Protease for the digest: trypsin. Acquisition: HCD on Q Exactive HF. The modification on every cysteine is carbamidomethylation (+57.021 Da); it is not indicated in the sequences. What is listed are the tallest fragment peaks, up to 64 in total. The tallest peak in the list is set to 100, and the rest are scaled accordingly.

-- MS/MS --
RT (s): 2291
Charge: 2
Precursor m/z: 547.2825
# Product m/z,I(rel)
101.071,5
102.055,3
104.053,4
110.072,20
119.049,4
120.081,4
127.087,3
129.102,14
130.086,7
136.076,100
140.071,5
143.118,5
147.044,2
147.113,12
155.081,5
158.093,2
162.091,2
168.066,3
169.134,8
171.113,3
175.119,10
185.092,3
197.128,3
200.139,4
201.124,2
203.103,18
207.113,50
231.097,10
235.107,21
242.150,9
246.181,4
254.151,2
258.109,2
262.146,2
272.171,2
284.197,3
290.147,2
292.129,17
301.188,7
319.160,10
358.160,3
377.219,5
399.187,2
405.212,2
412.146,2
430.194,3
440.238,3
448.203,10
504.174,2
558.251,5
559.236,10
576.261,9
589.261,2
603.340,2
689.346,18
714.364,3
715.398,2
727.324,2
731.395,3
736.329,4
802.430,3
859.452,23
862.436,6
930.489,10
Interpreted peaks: 147.113 -> y1 | 319.160 -> y3 | 448.203 -> y4 | 576.261 -> y5 | 689.346 -> y6 | 802.430 -> y7 | 859.452 -> y8 | 930.489 -> y9 | 235.107 -> b2 | 292.129 -> b3 | 405.212 -> b4 | 129.102 -> y1-H2O | 130.086 -> y1-NH3 | 430.194 -> y4-H2O | 558.251 -> y5-H2O | 559.236 -> y5-NH3 | 207.113 -> a2 | 377.219 -> a4 | 143.118 -> internal GL-CO | 171.113 -> internal GL | 242.150 -> internal IQ | 258.109 -> internal QE | 284.197 -> internal GLI | 101.071 -> Imm-Q | 102.055 -> Imm-E | 136.076 -> Imm-Y
Suggested sequence: YAGLIQEGDK (almost certain, 99%)
Mods: none
Calculated monoisotopic mass: 1092.5451 Da
Intensity explained: 68%
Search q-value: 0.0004
Observed mass: 1092.550 Da
Order not fixed by the main ion series: G8-D9